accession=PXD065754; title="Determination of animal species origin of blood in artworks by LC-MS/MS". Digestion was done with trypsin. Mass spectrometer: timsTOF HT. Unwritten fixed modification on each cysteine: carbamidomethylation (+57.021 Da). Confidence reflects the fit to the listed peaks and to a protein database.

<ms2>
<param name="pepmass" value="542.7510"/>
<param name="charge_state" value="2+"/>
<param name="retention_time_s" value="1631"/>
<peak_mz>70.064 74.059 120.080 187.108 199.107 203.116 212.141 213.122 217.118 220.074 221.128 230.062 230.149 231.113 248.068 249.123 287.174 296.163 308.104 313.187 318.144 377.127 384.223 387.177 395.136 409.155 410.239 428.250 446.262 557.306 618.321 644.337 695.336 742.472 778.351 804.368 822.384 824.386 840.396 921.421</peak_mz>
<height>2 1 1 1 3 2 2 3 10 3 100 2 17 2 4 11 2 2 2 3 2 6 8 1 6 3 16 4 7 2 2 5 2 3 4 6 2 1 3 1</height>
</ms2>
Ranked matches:
- YPEGSFQEK (90%)
Modifications: none
Explained intensity: 3%
Protein match: Transglutaminase-like domain-containing protein (EPB42, A0ABI7ZGA9)
Position in protein: 438-446
Organism: Felis catus
Neutral mass: 1083.487 Da
Order taken from the database: G4-K9
Assignments: y6 = 695.34 | y7 = 824.39 | y8 = 921.42 | immonium P = 70.06 | immonium F = 120.08